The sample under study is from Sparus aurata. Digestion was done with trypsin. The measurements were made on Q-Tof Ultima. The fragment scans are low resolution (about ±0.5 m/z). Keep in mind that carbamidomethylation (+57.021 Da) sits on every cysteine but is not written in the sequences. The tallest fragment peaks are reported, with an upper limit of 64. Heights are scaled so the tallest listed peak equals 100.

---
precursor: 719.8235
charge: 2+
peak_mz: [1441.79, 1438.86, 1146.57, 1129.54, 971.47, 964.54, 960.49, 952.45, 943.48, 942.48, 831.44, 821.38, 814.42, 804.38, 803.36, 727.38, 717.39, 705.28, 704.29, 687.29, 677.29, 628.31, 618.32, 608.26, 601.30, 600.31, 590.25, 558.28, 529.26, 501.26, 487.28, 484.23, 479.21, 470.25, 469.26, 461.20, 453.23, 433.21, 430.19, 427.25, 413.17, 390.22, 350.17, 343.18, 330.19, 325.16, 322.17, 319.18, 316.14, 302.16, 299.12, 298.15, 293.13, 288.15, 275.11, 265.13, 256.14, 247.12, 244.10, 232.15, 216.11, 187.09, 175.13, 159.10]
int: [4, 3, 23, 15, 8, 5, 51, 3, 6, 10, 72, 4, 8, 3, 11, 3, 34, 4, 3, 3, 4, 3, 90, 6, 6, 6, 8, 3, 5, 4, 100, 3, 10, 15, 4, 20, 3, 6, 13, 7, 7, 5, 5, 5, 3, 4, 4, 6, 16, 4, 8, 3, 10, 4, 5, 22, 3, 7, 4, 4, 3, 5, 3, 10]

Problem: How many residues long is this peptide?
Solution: It has 12 residues.

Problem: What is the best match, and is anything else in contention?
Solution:
* EYWENVMPASGR - 0.99

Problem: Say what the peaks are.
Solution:
mz,ion
487.28,y_5
618.32,y_6
831.44,y_8
960.49,y_9
717.39,y_7
1146.57,y_10
265.13,a_2
461.20,b_3-18
470.25,y_5-17
1129.54,y_10-17
803.36,b_6-18
942.48,y_9-18
293.13,b_2
479.21,b_3
159.10,immonium W
814.42,y_8-17
590.25,b_4-18
601.30,y_6-17
600.31,y_6-18
319.18,y_3
608.26,b_4
275.11,b_2-18
390.22,y_4
821.38,b_6
302.16,y_3-17
705.28,b_5-17
469.26,y_5-18
232.15,y_2
175.13,y_1
704.29,b_5-18
952.45,b_7

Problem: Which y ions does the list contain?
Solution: y1, y2, y3, y4, y5, y6, y7, y8, y9 and y10.

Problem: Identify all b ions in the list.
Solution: b2, b3, b4, b6 and b7.

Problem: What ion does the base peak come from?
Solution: At m/z 487.28 the ion is y_5, which denotes the last 5 residues (PASGR), charge 1+.